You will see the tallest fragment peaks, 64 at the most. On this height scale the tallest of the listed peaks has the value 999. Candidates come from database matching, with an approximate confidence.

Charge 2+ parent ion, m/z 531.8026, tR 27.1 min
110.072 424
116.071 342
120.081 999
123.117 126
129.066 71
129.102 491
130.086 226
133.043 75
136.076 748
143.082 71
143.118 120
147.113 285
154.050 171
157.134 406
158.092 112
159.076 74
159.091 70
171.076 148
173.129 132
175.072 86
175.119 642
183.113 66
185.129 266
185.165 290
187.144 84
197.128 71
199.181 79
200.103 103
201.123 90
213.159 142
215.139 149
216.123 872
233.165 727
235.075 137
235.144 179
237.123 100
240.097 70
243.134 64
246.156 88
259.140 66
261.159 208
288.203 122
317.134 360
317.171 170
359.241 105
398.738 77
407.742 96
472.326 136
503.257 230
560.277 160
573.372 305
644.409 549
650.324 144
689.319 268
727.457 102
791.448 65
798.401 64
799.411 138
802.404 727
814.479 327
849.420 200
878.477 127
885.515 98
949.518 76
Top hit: LASM[Oxidation]ATLLAR
Chance of being right: 99%
Other contenders: -
Modified residues: oxidation on M4 | Molecular formula: C45H83N13O14S | Calculated monoisotopic mass: 1061.5903 Da | Mass error: +0.3 ppm | Share of listed intensity explained: 23% | Bonds covered: 9 of 9 | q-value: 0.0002 | Source protein: 28S rRNA (cytosine-C(5))-methyltransferase (NSUN5, Q96P11) | Measured neutral mass: 1061.591 Da | Order not shown by the fragments: none
Assignments: 157.134 (a(2)), 158.092 (y(1)-NH3), 175.119 (y(1)), 185.129 (b(2)), 246.156 (y(2)), 359.241 (y(3)), 472.326 (y(4)), 573.372 (y(5)), 644.409 (y(6)), 791.448 (y(7)), 814.479 (y(8)-CH4SO), 878.477 (y(8)), 885.515 (y(9)-CH4SO), 949.518 (y(9))

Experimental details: The sample material stems from Homo sapiens. The sample: strain: HEK293T; material: cells; genotype: overexpression of Flag-CaMKK2; treatment: pull-down with bait Flag-CaMKK2; extract: anti-Flag immunoprecipitate. Digested with trypsin. Instrument: Q Exactive; fragmentation: HCD.